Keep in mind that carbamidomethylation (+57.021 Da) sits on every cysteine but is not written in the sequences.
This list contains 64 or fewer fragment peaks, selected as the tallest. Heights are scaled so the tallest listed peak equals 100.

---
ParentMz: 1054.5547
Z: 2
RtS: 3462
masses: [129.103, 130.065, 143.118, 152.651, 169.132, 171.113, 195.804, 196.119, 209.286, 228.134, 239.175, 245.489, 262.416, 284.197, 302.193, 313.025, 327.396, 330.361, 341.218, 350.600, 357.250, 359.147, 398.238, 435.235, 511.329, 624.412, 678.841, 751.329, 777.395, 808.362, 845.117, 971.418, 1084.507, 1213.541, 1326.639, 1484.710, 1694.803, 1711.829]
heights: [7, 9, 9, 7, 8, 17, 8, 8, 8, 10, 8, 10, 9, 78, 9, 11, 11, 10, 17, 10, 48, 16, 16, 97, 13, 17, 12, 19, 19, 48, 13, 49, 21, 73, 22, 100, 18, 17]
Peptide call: AVLLNLGTIELYGSNDPYR
Probability: 99%
Not ruled out: n/a
Modified residues: none | Elemental formula: C95H150N24O30 | Theoretical neutral mass: 2107.0950 Da | Intensity explained: 73% | Bonds covered: 12 of 18 | From protein: Syntaxin-binding protein 5 (STXBP5, Q5T5C0) | Taxon: Homo sapiens | Neutral mass: 2107.095 Da
Labelled peaks: [(143.118, "a2"), (171.113, "b2"), (228.134, "internal LN"), (284.197, "b3"), (341.218, "internal LLN"), (398.238, "internal LNLG"), (435.235, "y3"), (511.329, "b5"), (624.412, "b6"), (751.329, "y6"), (808.362, "y7"), (971.418, "y8"), (1084.507, "y9"), (1213.541, "y10"), (1326.639, "y11"), (1484.710, "y13"), (1694.803, "y15-17"), (1711.829, "y15")]

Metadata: The sample under study is from Homo sapiens. Enzyme used for proteolysis: trypsin. Fragment ions were generated by HCD.